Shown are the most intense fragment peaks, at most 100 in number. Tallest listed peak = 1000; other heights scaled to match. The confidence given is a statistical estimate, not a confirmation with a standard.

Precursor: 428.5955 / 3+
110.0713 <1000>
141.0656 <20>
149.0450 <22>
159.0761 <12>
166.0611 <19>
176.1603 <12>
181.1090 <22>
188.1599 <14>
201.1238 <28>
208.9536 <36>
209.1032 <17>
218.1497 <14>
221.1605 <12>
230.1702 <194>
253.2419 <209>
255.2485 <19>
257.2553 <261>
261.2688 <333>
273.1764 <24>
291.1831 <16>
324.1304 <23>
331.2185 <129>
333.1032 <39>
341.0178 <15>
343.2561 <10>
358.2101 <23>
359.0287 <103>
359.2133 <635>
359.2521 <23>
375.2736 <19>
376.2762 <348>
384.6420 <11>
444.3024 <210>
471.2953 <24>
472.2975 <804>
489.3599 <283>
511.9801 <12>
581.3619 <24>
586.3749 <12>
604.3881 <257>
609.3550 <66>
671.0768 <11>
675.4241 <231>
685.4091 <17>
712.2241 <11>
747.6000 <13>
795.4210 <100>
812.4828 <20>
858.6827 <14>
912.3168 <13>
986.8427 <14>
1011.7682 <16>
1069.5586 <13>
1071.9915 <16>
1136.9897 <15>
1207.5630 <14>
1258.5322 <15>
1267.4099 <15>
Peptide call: (+229.16)-EIHADIK(+229.16)
Est. probability: 98%
Matched intensity: 75%; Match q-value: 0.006; Order not fixed by the main ion series: none
What each peak is: 110.07 imm H; 472.30 b2+; 359.21 b1+; 376.28 y1+; 489.36 y2+; 604.39 y3+; 675.42 y4+; 444.30 a2+; 230.17 tag ion; 331.22 a1+; 795.42 b5+; 609.36 b3+; 581.36 a3+; 359.25 y1-NH3+; 324.13 HAD internal; 181.11 HA-CO internal; 812.48 y5+; 209.10 HA internal; 586.37 y3-H2O+

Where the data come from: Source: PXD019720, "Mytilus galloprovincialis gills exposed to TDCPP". The sample originates from Mytilus galloprovincialis. The protein sample was treated with trypsin for digestion. The instrument used was LTQ Orbitrap Elite.